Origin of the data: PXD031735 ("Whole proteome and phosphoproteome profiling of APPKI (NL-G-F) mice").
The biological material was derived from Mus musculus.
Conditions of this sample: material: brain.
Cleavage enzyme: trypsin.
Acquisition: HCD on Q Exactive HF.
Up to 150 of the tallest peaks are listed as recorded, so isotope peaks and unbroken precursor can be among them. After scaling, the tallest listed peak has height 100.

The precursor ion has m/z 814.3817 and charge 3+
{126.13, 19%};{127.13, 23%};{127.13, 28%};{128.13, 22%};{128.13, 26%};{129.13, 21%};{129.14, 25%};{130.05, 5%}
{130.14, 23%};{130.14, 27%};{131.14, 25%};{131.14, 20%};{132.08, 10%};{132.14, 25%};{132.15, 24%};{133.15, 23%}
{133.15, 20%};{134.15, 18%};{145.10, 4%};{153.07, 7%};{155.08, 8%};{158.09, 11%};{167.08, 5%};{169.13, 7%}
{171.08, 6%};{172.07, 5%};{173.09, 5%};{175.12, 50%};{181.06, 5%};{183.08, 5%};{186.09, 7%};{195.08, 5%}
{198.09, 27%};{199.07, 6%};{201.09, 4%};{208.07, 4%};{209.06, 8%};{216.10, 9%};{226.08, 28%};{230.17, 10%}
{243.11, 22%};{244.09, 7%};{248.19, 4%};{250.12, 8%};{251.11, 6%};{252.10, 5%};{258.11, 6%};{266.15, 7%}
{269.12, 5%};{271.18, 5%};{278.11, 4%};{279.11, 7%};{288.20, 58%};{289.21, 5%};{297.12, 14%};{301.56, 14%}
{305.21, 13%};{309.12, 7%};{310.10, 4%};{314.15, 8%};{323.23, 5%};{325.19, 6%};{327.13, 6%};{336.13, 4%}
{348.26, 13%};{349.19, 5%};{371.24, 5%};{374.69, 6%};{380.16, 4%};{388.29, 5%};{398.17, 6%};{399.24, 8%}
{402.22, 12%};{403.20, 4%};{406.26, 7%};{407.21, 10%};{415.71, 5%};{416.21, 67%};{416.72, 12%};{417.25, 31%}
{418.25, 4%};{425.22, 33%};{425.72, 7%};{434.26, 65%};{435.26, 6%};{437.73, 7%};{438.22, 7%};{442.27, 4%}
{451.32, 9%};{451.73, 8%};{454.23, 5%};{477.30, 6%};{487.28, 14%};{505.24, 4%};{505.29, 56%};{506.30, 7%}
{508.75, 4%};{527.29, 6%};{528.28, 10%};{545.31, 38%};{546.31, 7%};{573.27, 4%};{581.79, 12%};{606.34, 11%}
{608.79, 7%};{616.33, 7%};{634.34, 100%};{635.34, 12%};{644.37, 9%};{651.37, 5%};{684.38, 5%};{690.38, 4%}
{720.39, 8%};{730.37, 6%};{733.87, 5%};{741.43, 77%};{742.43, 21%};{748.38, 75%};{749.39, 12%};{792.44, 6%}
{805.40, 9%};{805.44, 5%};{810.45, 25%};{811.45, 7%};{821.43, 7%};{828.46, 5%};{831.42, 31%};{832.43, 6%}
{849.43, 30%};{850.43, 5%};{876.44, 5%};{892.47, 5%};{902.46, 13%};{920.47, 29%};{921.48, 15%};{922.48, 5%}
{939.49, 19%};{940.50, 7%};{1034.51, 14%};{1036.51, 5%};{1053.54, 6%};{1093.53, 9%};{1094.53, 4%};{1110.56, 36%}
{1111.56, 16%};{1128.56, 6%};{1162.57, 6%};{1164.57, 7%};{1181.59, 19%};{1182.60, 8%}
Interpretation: [TMTpro]-EAENTANQAGNES[Phospho]PVQELR (prob. 0.99)
Mods: a TMTpro tag on the N-terminus and phosphorylation on S13 | Chemical formula: C90[13C]7H159N28[15N]2O41P | Intensity explained: 75% | Backbone bonds with an ion: 14 of 18 | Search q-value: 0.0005 | Protein match: WD repeat-containing protein 44 (Wdr44, Q6NVE8) | Location: 38-56
Fragment matches: b3+ (634.34), y6+ (741.43), b4+ (748.38), b1+ (434.26), y2+ (288.20), b2+ (505.29), y1+ (175.12), y4+ (545.31), y10-H3PO4+ (1110.56), y3+ (417.25), b5-H2O+ (831.42), b5+ (849.43), b6+ (920.47), internal EN-H2O (226.08), reporter (127.13), reporter (130.14), internal NT-H2O (198.09), reporter (128.13), y7-H3PO4+ (810.45), reporter (132.14), reporter (129.14), reporter (131.14), reporter (132.15), reporter (127.13), reporter (130.14), reporter (133.15), reporter (128.13), internal NQ (243.11), y6+ iso1 (742.43), reporter (129.13), reporter (131.14), reporter (133.15), y11-H3PO4+ (1181.59), y8-H3PO4+ (939.49), reporter (126.13), reporter (134.15), y10-H3PO4+ iso1 (1111.56), b6+ iso1 (921.48), b7+ (1034.51), b2-H2O+ (487.28), b6-H2O+ (902.46), whole tag (305.21), b3+ iso1 (635.34), b4+ iso1 (749.39), y1-NH3+ (158.09), a3+ (606.34), y4-NH3+ (528.28), y5+ (644.37), internal NT (216.10), y11-H3PO4+ iso1 (1182.60), a4+ (720.39), internal TA-H2O (155.08), internal ANQ (314.15), y3-H2O+ (399.24), a5+ (821.43), a1+ (406.26), b3-H2O+ (616.33), y4+ iso1 (546.31), internal AN (186.09), b2+ iso1 (506.30), y8-H3PO4+ iso1 (940.50), y7-H3PO4+ iso1 (811.45), internal EN (244.09), a2+ (477.30), b5-H2O+ iso1 (832.43), internal QE (258.11), b1+ iso1 (435.26), b4-H2O+ (730.37), y4-H2O+ (527.29), y9-H3PO4+ (1053.54), internal PVQ (325.19), b8+ (1162.57), y2-NH3+ (271.18), b5+ iso1 (850.43), internal TA (173.09), b6+ iso2 (922.48), a6+ (892.47), internal PVQE (454.23), y2+ iso1 (289.21), internal GN (172.07), internal AE-H2O (183.08), y3+ iso1 (418.25), internal TA-CO (145.10), internal AE (201.09)